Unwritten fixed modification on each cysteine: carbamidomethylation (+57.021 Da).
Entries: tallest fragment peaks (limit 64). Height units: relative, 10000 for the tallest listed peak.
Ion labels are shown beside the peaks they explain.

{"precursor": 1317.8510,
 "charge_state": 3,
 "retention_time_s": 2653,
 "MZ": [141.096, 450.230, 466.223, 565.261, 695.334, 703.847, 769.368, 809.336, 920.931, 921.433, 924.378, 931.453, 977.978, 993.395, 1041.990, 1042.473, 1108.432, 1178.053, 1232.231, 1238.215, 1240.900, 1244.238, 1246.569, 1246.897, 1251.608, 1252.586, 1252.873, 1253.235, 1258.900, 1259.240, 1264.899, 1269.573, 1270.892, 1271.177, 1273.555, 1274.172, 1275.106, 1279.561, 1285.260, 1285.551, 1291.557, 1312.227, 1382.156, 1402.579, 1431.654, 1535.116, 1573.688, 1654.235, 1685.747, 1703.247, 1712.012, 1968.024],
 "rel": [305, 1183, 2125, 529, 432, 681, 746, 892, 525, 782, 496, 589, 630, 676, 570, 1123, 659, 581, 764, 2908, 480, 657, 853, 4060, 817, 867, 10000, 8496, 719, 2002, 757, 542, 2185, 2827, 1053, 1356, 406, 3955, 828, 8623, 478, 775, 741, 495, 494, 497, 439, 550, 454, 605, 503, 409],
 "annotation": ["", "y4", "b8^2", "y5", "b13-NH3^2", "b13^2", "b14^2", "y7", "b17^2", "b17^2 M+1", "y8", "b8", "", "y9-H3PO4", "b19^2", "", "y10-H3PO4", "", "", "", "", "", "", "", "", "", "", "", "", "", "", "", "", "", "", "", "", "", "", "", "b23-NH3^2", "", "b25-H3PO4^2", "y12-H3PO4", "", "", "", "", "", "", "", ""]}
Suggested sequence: RREPGGYDSSSTLMSSELETTS(+79.97)FFDS(+79.97)DEDDSTSR
How sure: very weak
Not ruled out: RREPGGYDSSSTLMSSELET(+79.97)TSFFDS(+79.97)DEDDSTSR (very weak); RREPGGYDSSSTLMSSELETT(+79.97)SFFDS(+79.97)DEDDSTSR (very weak)
The peaks do not settle the modification site.
Measured neutral mass: 3950.531 Da

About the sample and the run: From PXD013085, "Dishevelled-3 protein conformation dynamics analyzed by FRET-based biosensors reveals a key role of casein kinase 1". Sample origin: Homo sapiens. Recorded for this sample: strain: HEK293; material: immunoprecipitated FLAG-DVL3 gel band from cells; genotype: FLAG-DVL3 overexpression; extract: TiO2 phosphopeptide enrichment; method: nanoLC-MS/MS DDA HCD, 65 min gradient. Digestion: trypsin. The fragments were produced by HCD.